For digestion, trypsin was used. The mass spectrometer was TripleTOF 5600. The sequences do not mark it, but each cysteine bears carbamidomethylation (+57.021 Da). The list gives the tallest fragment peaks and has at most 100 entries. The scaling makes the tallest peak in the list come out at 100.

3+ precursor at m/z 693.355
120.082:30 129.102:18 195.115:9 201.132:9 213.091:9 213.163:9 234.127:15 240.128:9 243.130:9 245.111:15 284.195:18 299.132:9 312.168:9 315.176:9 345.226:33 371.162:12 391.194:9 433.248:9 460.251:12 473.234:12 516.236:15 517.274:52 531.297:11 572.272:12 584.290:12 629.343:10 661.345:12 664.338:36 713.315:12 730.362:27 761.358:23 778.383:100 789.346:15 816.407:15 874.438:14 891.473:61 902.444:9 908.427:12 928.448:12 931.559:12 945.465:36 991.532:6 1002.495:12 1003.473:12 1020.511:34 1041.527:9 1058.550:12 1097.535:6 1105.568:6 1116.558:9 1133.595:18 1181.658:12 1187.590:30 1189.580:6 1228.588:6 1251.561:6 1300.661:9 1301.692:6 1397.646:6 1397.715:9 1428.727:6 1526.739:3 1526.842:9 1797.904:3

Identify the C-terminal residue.
R = arginine.

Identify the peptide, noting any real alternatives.
KSANDITSQLEINFGDLGR - firm, 99%

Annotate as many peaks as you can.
{"345.226": "y3 +LGR", "460.251": "y4 +D", "517.274": "y5 +G", "664.338": "y6 +F", "778.383": "y7 +N", "891.473": "y8 +I", "1020.511": "y9 +E", "1133.595": "y10 +L", "516.236": "b5", "730.362": "b7 +IT", "945.465": "b9 +SQ", "473.234": "b9++", "1058.550": "b10 +L", "1187.590": "b11 +E", "1300.661": "b12 +I", "761.358": "y7-NH3", "874.438": "y8-NH3", "1002.495": "y9-H2O", "1003.473": "y9-NH3", "1116.558": "y10-NH3", "928.448": "b9-NH3", "1041.527": "b10-NH3", "1397.715": "b13-NH3", "120.082": "immonium F"}

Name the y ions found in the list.
y3, y4, y5, y6, y7, y8, y9 and y10.

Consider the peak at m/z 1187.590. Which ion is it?
That's b11 at m/z 1187.590, in other words the first 11 residues (KSANDITSQLE), charge 1+.

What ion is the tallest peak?
m/z 778.383 = y7; the last 7 residues (NFGDLGR), charge 1+.